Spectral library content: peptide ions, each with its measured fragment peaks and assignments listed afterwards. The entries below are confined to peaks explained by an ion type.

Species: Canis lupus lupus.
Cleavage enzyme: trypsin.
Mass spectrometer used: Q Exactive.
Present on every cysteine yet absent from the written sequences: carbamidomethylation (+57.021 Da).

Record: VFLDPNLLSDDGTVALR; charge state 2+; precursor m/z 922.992
175.118 70 y1
212.102 191 int. PN
213.086 27 int. DP
219.148 448 a2
233.163 28 int. FL-CO
247.143 514 b2
261.158 32 int. FL
288.201 36 y2
325.185 223 int. PNL
327.128 59 int. DPN
359.238 71 y3
360.226 64 b3
376.185 156 int. FLD
438.269 68 int. PNLL
440.212 76 int. LDPN
458.305 30 y4
475.255 117 b4
616.375 244 y6
676.862 28 y13-H2O²⁺
677.353 38 y13-NH3²⁺
685.864 311 y13²⁺
731.401 161 y7
799.431 72 b7
846.428 172 y8
914.480 26 parent-NH3²⁺
933.459 762 y9
1046.542 594 y10
1159.625 217 y11
1273.668 128 y12
1352.717 29 y13-H2O
1353.698 49 y13-NH3
1370.722 999 y13
1485.745 263 y14
1598.833 117 y15
Confidence: very high

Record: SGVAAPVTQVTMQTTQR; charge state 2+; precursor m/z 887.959
169.133 97 int. PV-CO
175.118 31 y1
197.128 97 int. PV
216.133 25 a3
226.118 68 b3-H2O
230.113 42 int. TQ
244.128 219 b3
287.170 45 a4
297.154 52 b4-H2O
298.175 47 int. PVT
315.165 202 b4
358.207 156 a5
368.191 74 b5-H2O
386.202 162 b5
404.223 36 y3
426.233 65 int. PVTQ
505.271 55 y4
525.301 50 int. PVTQV
582.328 21 b7
633.330 61 y5
686.354 39 y12-H2O²⁺
686.853 40 y12-H2O²⁺ iso1
695.358 156 y12²⁺
730.879 26 y13²⁺
731.375 26 y13²⁺ iso1
764.368 76 y6
1092.543 140 y9
1193.589 289 y10
1292.659 76 y11
1371.683 23 b14
1372.688 43 y12-NH3
1389.711 999 y12
1460.745 94 y13
1531.783 40 y14
Confidence: very high

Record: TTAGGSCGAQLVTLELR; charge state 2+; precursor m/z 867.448
175.118 444 y1
185.091 529 b2-H2O
288.202 397 y2
417.242 201 y3
530.330 249 y4
631.375 999 y5
730.438 654 y6
843.529 661 y7
858.431 237 parent-H2O²⁺
971.590 584 y8
1042.618 291 y9
1099.639 864 y10
1259.677 646 y11
1346.700 354 y12
1403.722 399 y13
1460.752 676 y14
1531.767 212 y15
Confidence: very high

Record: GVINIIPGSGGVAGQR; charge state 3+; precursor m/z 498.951
127.086 73 int. PG-CO
129.102 539 a2
155.081 132 int. PG
157.097 154 b2
175.119 310 y1
185.164 204 int. VI-CO
200.139 234 int. IN-CO
213.159 127 int. VI
214.118 57 int. GGV
228.133 556 int. IN
242.113 80 int. PGS
270.180 64 b3
285.155 55 int. GGVA
341.216 283 int. INI
356.156 80 int. PGSGG
360.198 365 y3
384.223 160 b4
431.235 999 y4
434.224 201 y10-H2O²⁺
443.229 520 y10²⁺
480.280 178 b5-NH3
497.307 242 b5
530.302 119 y5
587.321 164 y6
610.395 94 b6
644.348 280 y7
731.380 171 y8
788.401 372 y9
867.442 168 y10-H2O
885.452 758 y10
Confidence: very high